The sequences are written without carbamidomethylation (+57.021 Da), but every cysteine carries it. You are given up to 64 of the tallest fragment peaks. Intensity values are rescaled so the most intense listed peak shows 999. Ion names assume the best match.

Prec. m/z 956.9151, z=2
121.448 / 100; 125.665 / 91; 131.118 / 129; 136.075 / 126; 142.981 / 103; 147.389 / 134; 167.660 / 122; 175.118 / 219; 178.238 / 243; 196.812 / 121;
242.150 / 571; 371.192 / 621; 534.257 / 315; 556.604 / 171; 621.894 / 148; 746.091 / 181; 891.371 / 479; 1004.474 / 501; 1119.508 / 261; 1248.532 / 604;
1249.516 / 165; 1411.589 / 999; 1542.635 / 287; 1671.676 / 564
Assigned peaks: 175.118 [y1], 534.257 [y4], 891.371 [y7], 1004.474 [y8], 1119.508 [y9], 1248.532 [y10], 1411.589 [y11], 1542.635 [y12], 1671.676 [y13], 242.150 [b2], 371.192 [b3], 136.075 [immonium Y]
Best candidate: LQEMYEDIQNDTEER - 0.99
Mods: none
Error: +0.0 ppm
Matched intensity: 76%
Cleavages seen: 9 of 14
Species: Trichoplusia ni
Neutral mass: 1911.816 Da

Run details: The study's record names Spodoptera frugiperda and Trichoplusia ni. Experimental condition: strain: High Five; material: cells; extract: tryptic peptides, high pH reversed-phase prefractionated; method: MaxQuant Andromeda peak list, HCD FTMS. Enzyme used for proteolysis: trypsin. The software merged each recognised isotope cluster into one peak at charge 1.